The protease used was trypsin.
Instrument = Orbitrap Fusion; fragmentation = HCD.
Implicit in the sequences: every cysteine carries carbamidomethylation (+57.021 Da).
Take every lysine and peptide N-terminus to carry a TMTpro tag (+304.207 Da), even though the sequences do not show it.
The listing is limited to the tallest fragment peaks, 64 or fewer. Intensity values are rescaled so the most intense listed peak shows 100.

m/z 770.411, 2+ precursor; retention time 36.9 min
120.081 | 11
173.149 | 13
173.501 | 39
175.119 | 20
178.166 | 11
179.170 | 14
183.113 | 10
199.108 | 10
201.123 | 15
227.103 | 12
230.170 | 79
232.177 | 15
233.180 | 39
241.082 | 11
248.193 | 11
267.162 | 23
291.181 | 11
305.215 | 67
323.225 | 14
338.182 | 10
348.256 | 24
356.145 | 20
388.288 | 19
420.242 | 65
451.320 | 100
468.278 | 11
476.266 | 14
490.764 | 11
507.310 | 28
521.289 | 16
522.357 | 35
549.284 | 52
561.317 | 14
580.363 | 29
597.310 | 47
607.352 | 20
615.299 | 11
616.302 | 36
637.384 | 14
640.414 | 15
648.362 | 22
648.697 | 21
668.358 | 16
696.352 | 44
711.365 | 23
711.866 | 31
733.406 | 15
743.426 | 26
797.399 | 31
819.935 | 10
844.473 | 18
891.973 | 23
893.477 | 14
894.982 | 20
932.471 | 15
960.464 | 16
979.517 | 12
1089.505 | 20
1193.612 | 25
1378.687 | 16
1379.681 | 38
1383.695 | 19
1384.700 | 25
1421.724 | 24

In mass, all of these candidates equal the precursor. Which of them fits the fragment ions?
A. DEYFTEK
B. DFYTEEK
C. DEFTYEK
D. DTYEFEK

C
Matching the b and y ions to the spectrum gives 6 for A, 5 for B, 10 for C and 6 for D.

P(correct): 99%
Fragment matches:
451.320 → y1+
305.215 → cleaved tag
420.242 → b1+
549.284 → b2+
696.352 → b3+
797.399 → b4+
580.363 → y2+
743.426 → y3+
1089.505 → b6+
844.473 → y4+
668.358 → a3+
960.464 → b5+
521.289 → a2+
932.471 → a5+
120.081 → imm. F